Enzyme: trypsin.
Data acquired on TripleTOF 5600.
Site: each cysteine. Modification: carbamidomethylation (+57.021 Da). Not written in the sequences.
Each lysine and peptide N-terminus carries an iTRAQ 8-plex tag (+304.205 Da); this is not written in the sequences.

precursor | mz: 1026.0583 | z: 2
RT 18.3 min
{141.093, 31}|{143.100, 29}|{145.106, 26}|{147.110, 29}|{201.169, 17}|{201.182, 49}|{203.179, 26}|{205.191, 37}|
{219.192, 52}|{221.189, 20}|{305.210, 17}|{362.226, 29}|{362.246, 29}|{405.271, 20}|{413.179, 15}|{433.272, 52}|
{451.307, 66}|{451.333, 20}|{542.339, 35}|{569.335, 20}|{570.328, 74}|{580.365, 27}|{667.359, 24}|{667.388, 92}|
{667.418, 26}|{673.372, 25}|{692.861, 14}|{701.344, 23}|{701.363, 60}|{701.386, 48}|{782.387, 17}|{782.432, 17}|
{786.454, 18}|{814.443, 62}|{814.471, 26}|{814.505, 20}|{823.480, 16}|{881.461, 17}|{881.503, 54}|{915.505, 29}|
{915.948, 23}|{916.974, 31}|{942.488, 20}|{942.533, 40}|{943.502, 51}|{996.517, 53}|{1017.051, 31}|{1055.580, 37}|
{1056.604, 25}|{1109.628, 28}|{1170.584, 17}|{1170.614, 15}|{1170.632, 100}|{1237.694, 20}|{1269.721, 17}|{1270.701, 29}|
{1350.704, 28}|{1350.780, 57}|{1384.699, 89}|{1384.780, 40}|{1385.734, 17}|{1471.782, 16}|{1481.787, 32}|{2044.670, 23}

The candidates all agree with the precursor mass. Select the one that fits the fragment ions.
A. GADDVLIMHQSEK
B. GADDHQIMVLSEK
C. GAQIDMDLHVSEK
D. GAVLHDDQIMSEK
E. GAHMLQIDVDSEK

Pick E, GAHMLQIDVDSEK. The counts of b and y ions that match are 5 for A, 5 for B, 5 for C, 5 for D and 14 for E.

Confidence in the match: 99%
Fragment matches: y2 580.365, y3 667.388, y4 782.432, y5 881.503, y6 996.517, y10 1481.787, b2 433.272, b3 570.328, b4 701.363, b5 814.443, b7 1055.580, b8 1170.632, b10 1384.699, b10++ 692.861, y9-NH3++ 667.359, a2 405.271, a3 542.339, a4 673.372, a5 786.454, parent-H2O++ 1017.051, cleaved tag 305.210